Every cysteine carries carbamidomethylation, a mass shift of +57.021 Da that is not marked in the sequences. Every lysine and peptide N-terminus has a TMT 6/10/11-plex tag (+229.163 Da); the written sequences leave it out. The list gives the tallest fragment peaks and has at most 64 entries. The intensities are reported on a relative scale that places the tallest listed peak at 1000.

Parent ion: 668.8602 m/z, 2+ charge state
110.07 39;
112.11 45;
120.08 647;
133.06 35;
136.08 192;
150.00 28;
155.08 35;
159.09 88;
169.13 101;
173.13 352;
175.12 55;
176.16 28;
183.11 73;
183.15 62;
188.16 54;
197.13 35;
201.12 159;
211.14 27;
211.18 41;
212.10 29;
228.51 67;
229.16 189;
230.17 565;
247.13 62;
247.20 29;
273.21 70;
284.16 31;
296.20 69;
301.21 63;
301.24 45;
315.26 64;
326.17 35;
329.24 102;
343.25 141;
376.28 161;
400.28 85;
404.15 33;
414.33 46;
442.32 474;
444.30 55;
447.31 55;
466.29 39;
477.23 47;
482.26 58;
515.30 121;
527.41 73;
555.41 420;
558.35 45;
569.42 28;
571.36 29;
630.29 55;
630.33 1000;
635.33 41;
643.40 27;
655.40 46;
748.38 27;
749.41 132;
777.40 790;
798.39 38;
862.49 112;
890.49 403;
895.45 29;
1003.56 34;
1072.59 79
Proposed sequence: AVDDFLISLD (confidence 50%) / AVDDFLLSLD (confidence 50%)
Fragment ions, assuming the first:
- y2, 247.13
- b1, 301.21
- b2, 400.28
- b3, 515.30
- b4, 630.33
- b5, 777.40
- b6, 890.49
- b7, 1003.56
- b8-H2O, 1072.59
- a1, 273.21
- a5, 749.41
- a6, 862.49
- internal-IS-CO, 173.13
- internal-IS-H2O, 183.11
- internal-IS, 201.12
- imm(F), 120.08
- tag ion, 230.17

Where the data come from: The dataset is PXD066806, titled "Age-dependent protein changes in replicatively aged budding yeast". Derived from Saccharomyces cerevisiae. Sample details: strain: BY4743 (diploid); material: isolated nuclei. Proteolytic enzyme: trypsin. Mass spectrometer used: Q Exactive.